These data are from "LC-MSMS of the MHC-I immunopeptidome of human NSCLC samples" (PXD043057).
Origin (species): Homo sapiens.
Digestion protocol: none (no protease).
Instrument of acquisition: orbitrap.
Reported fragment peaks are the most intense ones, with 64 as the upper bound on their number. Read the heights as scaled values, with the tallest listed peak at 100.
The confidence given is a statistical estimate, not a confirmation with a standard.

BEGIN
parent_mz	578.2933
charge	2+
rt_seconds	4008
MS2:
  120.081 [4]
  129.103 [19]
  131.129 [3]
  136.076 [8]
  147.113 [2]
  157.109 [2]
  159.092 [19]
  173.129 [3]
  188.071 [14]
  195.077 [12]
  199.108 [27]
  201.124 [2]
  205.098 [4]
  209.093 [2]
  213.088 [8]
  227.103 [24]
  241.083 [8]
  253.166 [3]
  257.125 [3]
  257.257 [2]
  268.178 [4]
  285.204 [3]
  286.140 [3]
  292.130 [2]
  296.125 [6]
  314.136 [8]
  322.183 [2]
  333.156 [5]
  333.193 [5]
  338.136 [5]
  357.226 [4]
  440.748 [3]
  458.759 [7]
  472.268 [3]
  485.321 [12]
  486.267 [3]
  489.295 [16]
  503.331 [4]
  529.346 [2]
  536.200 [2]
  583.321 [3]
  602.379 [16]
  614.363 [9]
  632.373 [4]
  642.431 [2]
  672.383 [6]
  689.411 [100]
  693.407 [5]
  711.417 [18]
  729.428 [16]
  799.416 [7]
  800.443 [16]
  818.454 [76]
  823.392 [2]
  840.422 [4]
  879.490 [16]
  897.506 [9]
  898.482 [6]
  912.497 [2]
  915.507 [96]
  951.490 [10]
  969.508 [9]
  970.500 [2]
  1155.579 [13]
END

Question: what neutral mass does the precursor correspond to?
1154.572 Da, from (m/z − 1.00728) × 2.

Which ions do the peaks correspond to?
689.41 -> y5, 915.51 -> y7, 818.45 -> y6, 199.11 -> int(EP-CO), 227.10 -> int(EP), 159.09 -> immonium W, 711.42 -> int(PESIRK), 602.38 -> y4, 800.44 -> y6-H2O, 489.30 -> y3, 1155.58 -> p, 485.32 -> int(SIRK), 951.49 -> b8, 213.09 -> a2, 241.08 -> b2, 314.14 -> int(PES), 296.13 -> int(PES-H2O), 898.48 -> y7-NH3, 672.38 -> y5-NH3, 333.19 -> y2, 338.14 -> b3, 205.10 -> y1, 357.23 -> int(SIR), 472.27 -> y3-NH3, 583.32 -> int(PESIR), 173.13 -> int(SI-CO), 486.27 -> int(ESIR), 285.20 -> int(RK), 209.09 -> int(EP-H2O), 823.39 -> b7, 536.20 -> b5-H2O, 201.12 -> int(SI)

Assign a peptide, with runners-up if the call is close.
(-17.03)-QEPESIRKW
Confidence: 99%